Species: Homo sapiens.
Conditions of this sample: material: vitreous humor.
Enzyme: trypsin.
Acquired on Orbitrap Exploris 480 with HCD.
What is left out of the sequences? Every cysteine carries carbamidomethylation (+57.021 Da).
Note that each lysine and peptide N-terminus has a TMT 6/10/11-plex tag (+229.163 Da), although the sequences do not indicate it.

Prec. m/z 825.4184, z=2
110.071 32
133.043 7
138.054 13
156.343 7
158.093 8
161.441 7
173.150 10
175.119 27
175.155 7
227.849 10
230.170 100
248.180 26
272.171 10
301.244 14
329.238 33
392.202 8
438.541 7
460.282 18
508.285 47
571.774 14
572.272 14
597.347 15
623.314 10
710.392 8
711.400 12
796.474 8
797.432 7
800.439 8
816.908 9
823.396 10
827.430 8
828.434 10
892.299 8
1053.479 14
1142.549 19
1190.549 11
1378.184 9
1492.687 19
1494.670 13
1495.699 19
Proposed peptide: VMHTEAEDVSFR
Estimated confidence: fairly high, 90%
Mods: only the fixed ones
Precursor mass error: +8.5 ppm
Matched intensity: 63%
Bond coverage: 7 of 11
Source protein: Neurexin-3 (NRXN3, Q9Y4C0)
Organism: Homo sapiens
Residues whose order the peaks leave open: T4-E5, A6-E7, V9-F11
What each peak is:
110.071  imm H
158.093  y1-NH3
175.119  y1
230.170  cleaved tag
301.244  a1
329.238  b1
460.282  b2
508.285  y4
571.774  b8++
572.272  b8++ isotope
597.347  b3
623.314  y5
816.908  parent-NH3++
823.396  y7
827.430  b5
1053.479  y9
1142.549  b8
1190.549  y10